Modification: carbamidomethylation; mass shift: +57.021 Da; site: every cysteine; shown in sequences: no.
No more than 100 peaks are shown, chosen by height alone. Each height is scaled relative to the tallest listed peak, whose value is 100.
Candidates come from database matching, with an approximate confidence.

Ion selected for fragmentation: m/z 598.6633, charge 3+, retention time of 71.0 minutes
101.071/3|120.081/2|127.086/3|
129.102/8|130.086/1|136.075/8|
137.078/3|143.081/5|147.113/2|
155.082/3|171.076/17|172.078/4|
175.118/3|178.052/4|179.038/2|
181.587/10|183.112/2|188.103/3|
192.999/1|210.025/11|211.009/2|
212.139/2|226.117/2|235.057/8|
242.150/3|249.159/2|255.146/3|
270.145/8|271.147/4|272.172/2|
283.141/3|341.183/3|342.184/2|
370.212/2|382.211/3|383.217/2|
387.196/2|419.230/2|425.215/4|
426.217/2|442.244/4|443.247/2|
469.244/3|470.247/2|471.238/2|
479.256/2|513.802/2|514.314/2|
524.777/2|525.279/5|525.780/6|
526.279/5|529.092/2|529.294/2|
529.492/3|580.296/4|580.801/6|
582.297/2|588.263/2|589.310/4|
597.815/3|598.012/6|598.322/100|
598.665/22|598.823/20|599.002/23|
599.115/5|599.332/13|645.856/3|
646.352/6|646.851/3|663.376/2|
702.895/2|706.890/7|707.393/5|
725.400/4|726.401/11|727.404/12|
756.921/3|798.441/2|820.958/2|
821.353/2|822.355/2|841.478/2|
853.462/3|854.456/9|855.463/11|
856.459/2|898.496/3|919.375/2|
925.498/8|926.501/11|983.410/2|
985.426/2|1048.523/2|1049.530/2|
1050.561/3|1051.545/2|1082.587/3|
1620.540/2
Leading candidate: GPQVSGELKGPGVDVNLK
Reliability: 99%
Competing matches: none
PTMs: none; Elemental formula: C78H132N22O26; Calculated mass: 1792.9683 Da; Precursor mass error: -0.1 ppm; Explained intensity: 25%; Bond coverage: 9 of 17; From protein: Neuroblast differentiation-associated protein AHNAK (AHNAK, Q09666); Protein positions: 5426-5443; Taxon: Homo sapiens; Measured neutral mass: 1792.968 Da; Order not fixed by the main ion series: G1-P2, G6-L8, G12-L17
Fragment ions: y1 (147.113); y8 (841.478); y9 (898.496); y10 2+ (513.802); y13 2+ (663.376); y14 2+ (706.890); b2 (155.082); b3 (283.141); b4 (382.211); b5 (469.244); b11 (1050.561); b11 2+ (525.780); y1-H2O (129.102); y1-NH3 (130.086); y7-NH3 (727.404); a2 (127.086); a3 (255.146); precursor 3+ (598.665); Q immonium (101.071); b11 2+ isotope (526.279); precursor 3+ isotope (599.002); precursor 3+ 2nd isotope (599.332); y14 2+ isotope (707.393)

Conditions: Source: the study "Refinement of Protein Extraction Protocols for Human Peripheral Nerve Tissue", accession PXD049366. The sample originates from Homo sapiens. Sample conditions: material: sural nerve tissue, fresh frozen; extract: RIPA buffer then 8 M urea, Bullet Blender; dose: 600 µg tissue. The proteins had been digested by trypsin. Acquisition: HCD on Orbitrap Eclipse.